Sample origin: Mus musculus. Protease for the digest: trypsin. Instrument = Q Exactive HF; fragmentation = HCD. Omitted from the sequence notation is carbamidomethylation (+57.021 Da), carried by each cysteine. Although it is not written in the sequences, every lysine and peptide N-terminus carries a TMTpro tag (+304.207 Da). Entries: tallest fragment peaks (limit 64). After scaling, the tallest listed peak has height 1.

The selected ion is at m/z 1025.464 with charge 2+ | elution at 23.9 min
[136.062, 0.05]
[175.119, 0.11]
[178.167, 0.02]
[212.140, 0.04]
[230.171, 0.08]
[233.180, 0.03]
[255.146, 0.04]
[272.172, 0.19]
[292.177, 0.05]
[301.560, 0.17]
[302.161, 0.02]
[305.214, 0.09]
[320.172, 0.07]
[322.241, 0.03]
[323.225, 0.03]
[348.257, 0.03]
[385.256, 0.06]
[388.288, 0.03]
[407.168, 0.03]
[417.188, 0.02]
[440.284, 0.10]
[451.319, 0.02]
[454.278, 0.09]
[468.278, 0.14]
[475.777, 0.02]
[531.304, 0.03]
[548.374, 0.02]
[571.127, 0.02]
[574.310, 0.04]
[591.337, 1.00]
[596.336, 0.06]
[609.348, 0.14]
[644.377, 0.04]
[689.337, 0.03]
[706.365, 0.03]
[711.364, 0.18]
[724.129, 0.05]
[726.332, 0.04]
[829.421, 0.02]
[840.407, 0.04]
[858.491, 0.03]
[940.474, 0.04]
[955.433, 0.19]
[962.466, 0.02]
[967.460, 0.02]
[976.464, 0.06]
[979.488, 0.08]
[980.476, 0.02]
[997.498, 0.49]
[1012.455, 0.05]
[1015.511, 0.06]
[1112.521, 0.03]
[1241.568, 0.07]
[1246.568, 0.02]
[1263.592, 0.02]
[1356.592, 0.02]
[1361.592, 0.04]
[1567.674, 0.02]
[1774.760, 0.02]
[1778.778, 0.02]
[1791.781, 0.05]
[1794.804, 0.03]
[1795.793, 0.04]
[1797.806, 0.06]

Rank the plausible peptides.
YQDEDGPHDHS(ph)LPR 90%

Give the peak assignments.
- y1, 175.119
- y2-NH3, 255.146
- y2, 272.172
- cleaved tag, 305.214
- y3, 385.256
- int DGPH, 407.168
- a1, 440.284
- y4-H3PO4, 454.278
- b1, 468.278
- y5-H3PO4, 591.337
- b2, 596.336
- y6-H3PO4, 706.365
- b3, 711.364
- b4, 840.407
- y8-H3PO4, 940.474
- b5, 955.433
- precursor-H3PO4 2+, 976.464
- y9-H3PO4, 997.498
- b6, 1012.455
- y10-H3PO4, 1112.521
- y11-H3PO4, 1241.568
- b8, 1246.568
- y12-H3PO4, 1356.592
- b9, 1361.592
- b11-H3PO4, 1567.674